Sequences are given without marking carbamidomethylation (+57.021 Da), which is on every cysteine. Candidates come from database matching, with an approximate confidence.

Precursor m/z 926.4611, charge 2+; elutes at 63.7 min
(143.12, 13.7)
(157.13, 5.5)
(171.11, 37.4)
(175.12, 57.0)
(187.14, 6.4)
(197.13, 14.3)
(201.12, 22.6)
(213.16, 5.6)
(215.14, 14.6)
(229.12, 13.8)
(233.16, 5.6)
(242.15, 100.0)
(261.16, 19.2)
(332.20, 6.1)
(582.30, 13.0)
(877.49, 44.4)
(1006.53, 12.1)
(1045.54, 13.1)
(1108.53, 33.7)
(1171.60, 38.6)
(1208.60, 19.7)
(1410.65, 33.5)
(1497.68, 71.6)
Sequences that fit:
#1 GLAISSDSDEPVVMYLR [99%]
Modified residues: none | Molecular formula: C80H130N20O28S | Calculated mass: 1850.9084 Da | Precursor mass error: -0.4 ppm | Cleavages seen: 9 of 16 | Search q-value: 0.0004 | Neutral mass: 1850.908 Da | Residues whose order the peaks leave open: G1-L2, S6-D7, S8-D9, P11-V13, M14-L16
Fragment ions: 175.12 -> y1; 582.30 -> y4; 877.49 -> y7; 1006.53 -> y8; 1208.60 -> y10; 1410.65 -> y12; 1497.68 -> y13; 171.11 -> b2; 242.15 -> b3; 143.12 -> a2; 197.13 -> int PV; 201.12 -> int IS

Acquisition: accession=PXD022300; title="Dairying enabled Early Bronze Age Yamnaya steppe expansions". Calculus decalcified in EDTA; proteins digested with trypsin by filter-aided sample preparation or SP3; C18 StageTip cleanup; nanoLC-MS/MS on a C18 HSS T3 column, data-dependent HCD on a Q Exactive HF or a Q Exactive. Experimental condition: organism: Homo sapiens; material: dental calculus (ancient). Digestion: trypsin. The mass spectrometer used for acquisition was Q Exactive HF.